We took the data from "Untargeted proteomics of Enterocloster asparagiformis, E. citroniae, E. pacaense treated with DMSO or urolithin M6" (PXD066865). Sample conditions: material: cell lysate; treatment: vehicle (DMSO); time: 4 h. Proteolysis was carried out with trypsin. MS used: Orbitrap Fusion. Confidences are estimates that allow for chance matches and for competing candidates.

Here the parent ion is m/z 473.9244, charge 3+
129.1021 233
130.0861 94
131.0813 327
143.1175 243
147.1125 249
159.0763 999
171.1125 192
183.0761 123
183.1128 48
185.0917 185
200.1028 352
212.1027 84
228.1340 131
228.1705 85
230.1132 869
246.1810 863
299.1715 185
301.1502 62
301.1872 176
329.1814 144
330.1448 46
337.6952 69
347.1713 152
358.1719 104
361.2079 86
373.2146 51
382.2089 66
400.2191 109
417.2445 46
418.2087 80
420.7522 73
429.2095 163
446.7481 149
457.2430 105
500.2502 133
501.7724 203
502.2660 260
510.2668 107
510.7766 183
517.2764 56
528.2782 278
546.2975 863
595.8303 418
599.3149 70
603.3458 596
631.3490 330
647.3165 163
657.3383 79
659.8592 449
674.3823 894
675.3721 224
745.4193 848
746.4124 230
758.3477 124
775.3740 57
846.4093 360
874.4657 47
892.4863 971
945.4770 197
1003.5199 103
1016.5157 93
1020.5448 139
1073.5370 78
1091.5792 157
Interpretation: TGAVAQFAAGGKDVK
Probability: 99%
Modifications: none
Theoretical neutral mass: 1418.7518 Da
Precursor error: -0.3 ppm
Share of listed intensity explained: 83%
Peak identities: 129.1021 y(1)-H2O, 130.0861 y(1)-NH3, 131.0813 a(2), 143.1175 internal AV-CO, 147.1125 y(1), 159.0763 b(2), 171.1125 internal AV, 200.1028 internal AQ, 212.1027 b(3)-H2O, 228.1340 internal GAV, 228.1705 y(2)-H2O, 230.1132 b(3), 246.1810 y(2), 299.1715 internal VAQ, 301.1502 internal GKD, 301.1872 a(4), 329.1814 b(4), 337.6952 y(7)++, 347.1713 internal AQF, 358.1719 internal GGKD, 361.2079 y(3), 373.2146 y(8)++, 382.2089 b(5)-H2O, 400.2191 b(5), 418.2087 internal AQFA, 446.7481 y(9)++, 501.7724 y(10)-H2O++, 502.2660 y(10)-NH3++, 510.2668 b(6)-H2O, 510.7766 y(10)++, 528.2782 b(6), 546.2975 y(11)++, 595.8303 y(12)++, 603.3458 y(6), 631.3490 y(13)++, 657.3383 b(7)-H2O, 659.8592 y(14)++, 674.3823 y(7), 745.4193 y(8), 892.4863 y(9), 1003.5199 y(10)-NH3, 1020.5448 y(10), 1091.5792 y(11)